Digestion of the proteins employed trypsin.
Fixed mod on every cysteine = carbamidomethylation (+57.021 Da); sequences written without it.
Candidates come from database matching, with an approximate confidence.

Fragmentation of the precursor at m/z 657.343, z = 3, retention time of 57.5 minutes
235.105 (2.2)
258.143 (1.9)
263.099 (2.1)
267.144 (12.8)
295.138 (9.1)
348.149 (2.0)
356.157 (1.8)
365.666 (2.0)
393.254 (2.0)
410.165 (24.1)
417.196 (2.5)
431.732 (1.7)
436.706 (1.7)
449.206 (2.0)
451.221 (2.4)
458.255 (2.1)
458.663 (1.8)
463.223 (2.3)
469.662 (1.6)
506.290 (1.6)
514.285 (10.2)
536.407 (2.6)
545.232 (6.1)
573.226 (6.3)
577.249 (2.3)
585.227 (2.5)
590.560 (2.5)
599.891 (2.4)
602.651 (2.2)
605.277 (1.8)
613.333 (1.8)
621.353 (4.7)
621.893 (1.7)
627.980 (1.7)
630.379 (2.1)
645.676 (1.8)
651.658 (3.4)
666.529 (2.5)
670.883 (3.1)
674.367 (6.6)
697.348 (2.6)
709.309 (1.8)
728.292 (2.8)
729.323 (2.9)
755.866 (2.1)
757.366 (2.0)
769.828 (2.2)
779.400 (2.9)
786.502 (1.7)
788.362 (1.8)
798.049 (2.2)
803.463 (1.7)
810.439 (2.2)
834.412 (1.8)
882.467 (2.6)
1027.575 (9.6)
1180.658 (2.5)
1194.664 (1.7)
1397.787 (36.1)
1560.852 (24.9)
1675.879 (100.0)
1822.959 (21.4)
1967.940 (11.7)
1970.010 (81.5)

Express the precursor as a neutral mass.
1969.007 Da = 3 × (m/z − 1.00728).

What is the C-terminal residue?
K, that is, lysine.

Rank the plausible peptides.
FFDYGVTLPQKEDVIAK
Posterior probability: 0.99
Lower-ranked matches: n/a

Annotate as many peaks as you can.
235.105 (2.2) [int. FD-CO]
258.143 (1.9) [int. KE]
263.099 (2.1) [int. FD]
267.144 (12.8) [a2]
295.138 (9.1) [b2]
348.149 (2.0) [none]
356.157 (1.8) [none]
365.666 (2.0) [none]
393.254 (2.0) [none]
410.165 (24.1) [b3]
417.196 (2.5) [none]
431.732 (1.7) [none]
436.706 (1.7) [none]
449.206 (2.0) [none]
451.221 (2.4) [none]
458.255 (2.1) [none]
458.663 (1.8) [none]
463.223 (2.3) [none]
469.662 (1.6) [none]
506.290 (1.6) [none]
514.285 (10.2) [y9++]
536.407 (2.6) [none]
545.232 (6.1) [a4]
573.226 (6.3) [b4]
577.249 (2.3) [none]
585.227 (2.5) [none]
590.560 (2.5) [none]
599.891 (2.4) [none]
602.651 (2.2) [none]
605.277 (1.8) [none]
613.333 (1.8) [none]
621.353 (4.7) [y11++]
621.893 (1.7) [none]
627.980 (1.7) [none]
630.379 (2.1) [none]
645.676 (1.8) [none]
651.658 (3.4) [precursor-NH3+++]
666.529 (2.5) [none]
670.883 (3.1) [y12++]
674.367 (6.6) [y6]
697.348 (2.6) [int. PQKEDV]
709.309 (1.8) [none]
728.292 (2.8) [none]
729.323 (2.9) [b6]
755.866 (2.1) [none]
757.366 (2.0) [none]
769.828 (2.2) [none]
779.400 (2.9) [none]
786.502 (1.7) [none]
788.362 (1.8) [none]
798.049 (2.2) [none]
803.463 (1.7) [none]
810.439 (2.2) [none]
834.412 (1.8) [none]
882.467 (2.6) [none]
1027.575 (9.6) [y9]
1180.658 (2.5) [none]
1194.664 (1.7) [none]
1397.787 (36.1) [y13]
1560.852 (24.9) [y14]
1675.879 (100.0) [y15]
1822.959 (21.4) [y16]
1967.940 (11.7) [none]
1970.010 (81.5) [precursor]

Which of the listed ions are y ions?
y6, y9, y11, y12, y13, y14, y15 and y16.

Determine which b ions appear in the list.
b2, b3, b4 and b6.

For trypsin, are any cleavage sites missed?
1 missed, following K11.